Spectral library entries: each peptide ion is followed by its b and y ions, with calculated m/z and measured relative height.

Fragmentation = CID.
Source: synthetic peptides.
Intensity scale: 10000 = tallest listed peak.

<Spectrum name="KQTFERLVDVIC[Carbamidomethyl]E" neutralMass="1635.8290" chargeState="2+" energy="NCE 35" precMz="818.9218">
<mzs>257.161 308.091 358.208 421.175 452.256 501.790 502.266 505.277 520.244 559.304 566.787 608.838 634.320 635.271 640.321 665.380 734.339 745.395 754.874 790.421 847.423 903.505 1002.573 1003.524 1117.600 1132.567 1216.668 1279.635 1329.753 1380.683 1489.783 1508.741</mzs>
<intensities>385 5752 126 2373 147 591 591 111 829 2507 77 4919 529 938 110 9028 311 6538 1135 1189 195 1265 7090 3699 7046 784 7866 863 10000 2673 47 1115</intensities>
<ion>"b2" "y2" "b3" "y3" "b7²⁺" "b8²⁺" "y8²⁺" "b4" "y4" "b9²⁺" "y9²⁺" "b10²⁺" "b5" "y5" "y10²⁺" "b11²⁺" "y6" "b12²⁺" "y12²⁺" "b6" "y7" "b7" "b8" "y8" "b9" "y9" "b10" "y10" "b11" "y11" "b12" "y12"</ion>
</Spectrum>

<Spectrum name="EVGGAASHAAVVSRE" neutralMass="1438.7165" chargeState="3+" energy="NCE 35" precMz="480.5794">
<mzs>148.060 196.100 229.118 245.635 286.140 295.169 304.162 330.687 343.161 355.167 366.206 391.194 414.198 426.204 434.735 490.262 513.770 525.272 549.289 568.788 572.267 577.799 589.330 606.310 646.839 655.844 660.367 731.405 851.401 868.464 950.469 955.496 1049.537</mzs>
<intensities>668 17 580 2330 165 2739 714 180 111 22 122 5972 114 1238 837 10000 7061 299 2820 144 9 960 5273 7261 595 61 671 943 155 5 48 2 6</intensities>
<ion>"y1" "y3²⁺" "b2" "y4²⁺" "b3" "y5²⁺" "y2" "y6²⁺" "b4" "b8²⁺" "y7²⁺" "y3" "b5" "b10²⁺" "y8²⁺" "y4" "y10²⁺" "b12²⁺" "y11²⁺" "b13²⁺" "b7" "y12²⁺" "y5" "y13²⁺" "b14²⁺" "y14²⁺" "y6" "y7" "b10" "y8" "b11" "y9" "b12"</ion>
</Spectrum>

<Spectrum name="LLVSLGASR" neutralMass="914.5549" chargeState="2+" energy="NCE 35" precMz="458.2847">
<mzs>195.608 227.175 252.150 262.151 295.666 326.244 333.188 390.210 401.743 413.276 503.294 526.360 583.381 590.326 654.419 689.394 741.451 802.478</mzs>
<intensities>2 6143 34 578 17 1903 891 8818 117 873 2009 3298 482 7739 296 10000 119 385</intensities>
<ion>"y4²⁺" "b2" "y5²⁺" "y2" "y6²⁺" "b3" "y3" "y4" "y8²⁺" "b4" "y5" "b5" "b6" "y6" "b7" "y7" "b8" "y8"</ion>
</Spectrum>